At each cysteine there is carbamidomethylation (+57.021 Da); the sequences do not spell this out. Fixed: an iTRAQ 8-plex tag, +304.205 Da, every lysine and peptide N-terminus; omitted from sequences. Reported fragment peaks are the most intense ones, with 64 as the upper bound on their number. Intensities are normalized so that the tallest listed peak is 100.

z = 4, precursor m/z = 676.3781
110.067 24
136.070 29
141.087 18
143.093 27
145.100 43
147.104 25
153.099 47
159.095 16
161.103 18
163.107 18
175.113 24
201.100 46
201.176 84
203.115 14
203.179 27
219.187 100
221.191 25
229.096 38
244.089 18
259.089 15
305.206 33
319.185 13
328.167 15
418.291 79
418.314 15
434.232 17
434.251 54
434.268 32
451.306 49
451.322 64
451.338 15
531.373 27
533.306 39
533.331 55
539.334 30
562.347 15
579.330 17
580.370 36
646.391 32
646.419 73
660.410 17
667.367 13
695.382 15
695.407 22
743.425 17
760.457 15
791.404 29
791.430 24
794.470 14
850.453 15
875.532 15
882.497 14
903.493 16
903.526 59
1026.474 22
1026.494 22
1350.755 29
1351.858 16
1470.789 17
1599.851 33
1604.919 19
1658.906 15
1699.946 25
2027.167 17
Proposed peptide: EVILGTENGQLHELAVDEK
Estimated probability: 90%
Other candidates: n/a
Elemental formula: C104[13C]14H196N30[15N]2O39; Calculated monoisotopic mass: 2701.4748 Da; Precursor error: +3.1 ppm; Share of listed intensity explained: 18%
Fragment assignments:
110.067 24 unknown
136.070 29 unknown
141.087 18 unknown
143.093 27 unknown
145.100 43 unknown
147.104 25 unknown
153.099 47 unknown
159.095 16 unknown
161.103 18 unknown
163.107 18 unknown
175.113 24 unknown
201.100 46 unknown
201.176 84 unknown
203.115 14 unknown
203.179 27 unknown
219.187 100 unknown
221.191 25 unknown
229.096 38 unknown
244.089 18 unknown
259.089 15 unknown
305.206 33 unknown
319.185 13 unknown
328.167 15 unknown
418.291 79 unknown
418.314 15 unknown
434.232 17 unknown
434.251 54 unknown
434.268 32 b(1)
451.306 49 unknown
451.322 64 y(1)
451.338 15 unknown
531.373 27 unknown
533.306 39 unknown
533.331 55 b(2)
539.334 30 unknown
562.347 15 y(2)-H2O
579.330 17 unknown
580.370 36 y(2)
646.391 32 unknown
646.419 73 b(3)
660.410 17 unknown
667.367 13 unknown
695.382 15 unknown
695.407 22 y(3)
743.425 17 y(10) 2+
760.457 15 unknown
791.404 29 unknown
791.430 24 unknown
794.470 14 y(4)
850.453 15 unknown
875.532 15 unknown
882.497 14 unknown
903.493 16 unknown
903.526 59 unknown
1026.474 22 unknown
1026.494 22 unknown
1350.755 29 unknown
1351.858 16 unknown
1470.789 17 unknown
1599.851 33 unknown
1604.919 19 unknown
1658.906 15 unknown
1699.946 25 unknown
2027.167 17 unknown

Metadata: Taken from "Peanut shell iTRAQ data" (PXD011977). Sample source (organism): Arachis hypogaea. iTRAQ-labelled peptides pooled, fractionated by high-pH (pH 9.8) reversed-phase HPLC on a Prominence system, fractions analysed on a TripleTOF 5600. Sample details: run type: fraction series; material: shell; extract: high-pH reversed-phase peptide fraction; itraq channels: mixed treatment conditions. The protease here was trypsin. Tandem mass spectra were obtained on TripleTOF 5600.